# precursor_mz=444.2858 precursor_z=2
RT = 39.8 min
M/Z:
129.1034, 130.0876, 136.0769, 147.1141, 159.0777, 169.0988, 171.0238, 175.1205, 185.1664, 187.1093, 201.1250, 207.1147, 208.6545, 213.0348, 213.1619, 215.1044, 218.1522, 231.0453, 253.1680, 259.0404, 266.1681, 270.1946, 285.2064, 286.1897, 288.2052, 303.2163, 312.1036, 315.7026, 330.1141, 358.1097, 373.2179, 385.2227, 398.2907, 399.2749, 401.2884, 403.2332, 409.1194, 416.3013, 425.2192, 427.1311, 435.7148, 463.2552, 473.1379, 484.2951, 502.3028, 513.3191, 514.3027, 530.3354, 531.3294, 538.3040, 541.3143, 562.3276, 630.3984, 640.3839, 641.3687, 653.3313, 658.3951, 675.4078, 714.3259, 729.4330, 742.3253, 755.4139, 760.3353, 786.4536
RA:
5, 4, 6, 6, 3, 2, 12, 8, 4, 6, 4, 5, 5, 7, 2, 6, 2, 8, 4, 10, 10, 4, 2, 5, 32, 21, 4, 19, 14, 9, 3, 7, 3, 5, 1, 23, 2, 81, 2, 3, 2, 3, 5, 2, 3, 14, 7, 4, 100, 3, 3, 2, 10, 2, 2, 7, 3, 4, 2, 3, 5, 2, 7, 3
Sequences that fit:
1. RISRSIR, 0.55
2. VLLVSQTK, 0.10
Measured neutral mass: 886.557 Da
Fragment ions (top candidate):
175.1205	y1
253.1680	b2-NH3
266.1681	y4 2+
270.1946	b2
288.2052	y2
513.3191	b4
514.3027	y4-NH3
531.3294	y4

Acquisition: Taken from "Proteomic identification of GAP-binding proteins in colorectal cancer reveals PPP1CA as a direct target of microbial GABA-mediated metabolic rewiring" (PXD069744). Sample source (organism): Homo sapiens. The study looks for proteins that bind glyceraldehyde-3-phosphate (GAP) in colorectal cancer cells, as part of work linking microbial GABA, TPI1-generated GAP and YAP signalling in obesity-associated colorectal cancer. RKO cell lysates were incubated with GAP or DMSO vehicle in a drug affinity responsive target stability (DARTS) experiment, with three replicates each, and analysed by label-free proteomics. Sample conditions: strain: RKO; material: cell lysate; health: colorectal cancer; treatment: glyceraldehyde 3-phosphate. Digest: trypsin. Instrument and fragmentation method: Orbitrap Fusion Lumos, HCD.